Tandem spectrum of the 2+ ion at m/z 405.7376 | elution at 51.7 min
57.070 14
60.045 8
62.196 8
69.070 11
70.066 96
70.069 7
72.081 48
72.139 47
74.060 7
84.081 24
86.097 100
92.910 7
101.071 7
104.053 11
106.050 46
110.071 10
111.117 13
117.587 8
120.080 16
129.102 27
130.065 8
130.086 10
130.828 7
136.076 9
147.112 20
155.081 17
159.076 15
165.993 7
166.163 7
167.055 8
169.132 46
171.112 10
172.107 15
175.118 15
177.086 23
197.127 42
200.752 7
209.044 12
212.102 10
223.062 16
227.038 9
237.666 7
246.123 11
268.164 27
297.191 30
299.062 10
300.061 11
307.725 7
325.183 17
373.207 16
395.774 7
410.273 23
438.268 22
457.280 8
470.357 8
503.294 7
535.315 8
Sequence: LGPGIPVAS, probability 0.99
Modified residues: none | Formula: C37H63N9O11 | Monoisotopic mass: 809.4647 Da | Precursor error: -5.0 ppm | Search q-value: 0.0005 | Protein: EVE domain-containing protein (NITMOv2_1337, A0A0K2G9Z4) | Protein's organism: Nitrospira moscoviensis | Order not shown by the fragments: L1-G2
What each peak is: 60.045 imm. S, 70.066 imm. P, 72.081 imm. V, 86.097 imm. L/I, 106.050 y1, 155.081 int(GP), 159.076 y2-H2O, 169.132 int(PV-CO), 171.112 b2, 177.086 y2, 197.127 int(PV), 212.102 int(GPG), 268.164 b3, 297.191 a4, 325.183 b4, 373.207 y4, 410.273 a5, 438.268 b5, 535.315 b6

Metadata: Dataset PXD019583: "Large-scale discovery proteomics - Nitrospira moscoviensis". Origin (species): Nitrospira moscoviensis. Sample conditions: run type: fraction series; strain: M-1; genome: NZ_CP011801.1; material: cells; medium: NOB mineral salts medium with nitrite; setting: membrane bioreactor, steady state; extract: soluble protein fraction, high pH reversed-phase fractionated; fraction: high pH fraction 4. Proteins were proteolysed with trypsin. The spectra were recorded on Q Exactive.